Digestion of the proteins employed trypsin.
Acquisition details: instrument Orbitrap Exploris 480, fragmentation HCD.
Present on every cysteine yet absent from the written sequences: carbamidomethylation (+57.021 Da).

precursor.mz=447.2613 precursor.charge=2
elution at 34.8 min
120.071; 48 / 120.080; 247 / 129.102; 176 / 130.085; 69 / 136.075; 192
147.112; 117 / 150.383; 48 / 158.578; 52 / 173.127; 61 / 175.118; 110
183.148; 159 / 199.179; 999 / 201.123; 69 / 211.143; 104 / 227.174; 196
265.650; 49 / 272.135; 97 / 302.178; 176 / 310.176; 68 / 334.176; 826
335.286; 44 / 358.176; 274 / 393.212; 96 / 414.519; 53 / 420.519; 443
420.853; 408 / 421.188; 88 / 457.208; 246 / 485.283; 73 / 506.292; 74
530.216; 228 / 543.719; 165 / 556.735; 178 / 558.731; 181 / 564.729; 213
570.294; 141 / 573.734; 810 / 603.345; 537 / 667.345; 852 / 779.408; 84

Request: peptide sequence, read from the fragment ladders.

Given a precursor m/z of 447.2613 and a charge of 2+, the neutral mass equals 892.508 Da.

Beginning at water plus a proton (19.018), read the y ions from the C-terminus:
y1 147.112: +128.094 = K
y2 310.176: +163.064 = Y
y3 457.208: +147.032 = M(+15.99)
y4 570.294: +113.086 = L/I
y5 667.345: +97.051 = P
Last y ion to MH+: 226.17 = perhaps L/I + L/I

From these steps alone: [226.17]PLM[+15.9949]YK. Leu and Ile weigh the same, so both are written L.

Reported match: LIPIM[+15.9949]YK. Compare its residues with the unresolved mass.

226.17 = LI (calculated 226.168)
Its calculated mass is 892.509 Da, and the precursor gives 892.508.

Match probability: 99%
Marked peaks: y1 = 147.112 | y2 = 310.176 | y3 = 457.208 | y4 = 570.294 | y5 = 667.345 | y5^2 = 334.176 | b2 = 227.174 | y1-H2O = 129.102 | y1-NH3 = 130.085 | y3-CH4SO = 393.212 | y4-CH4SO = 506.292 | y5-CH4SO = 603.345 | y5-CH4SO^2 = 302.178 | a2 = 199.179 | internal-IP-CO = 183.148 | internal-IP = 211.143 | internal-PIM[+15.9949] = 358.176 | imm Y = 136.075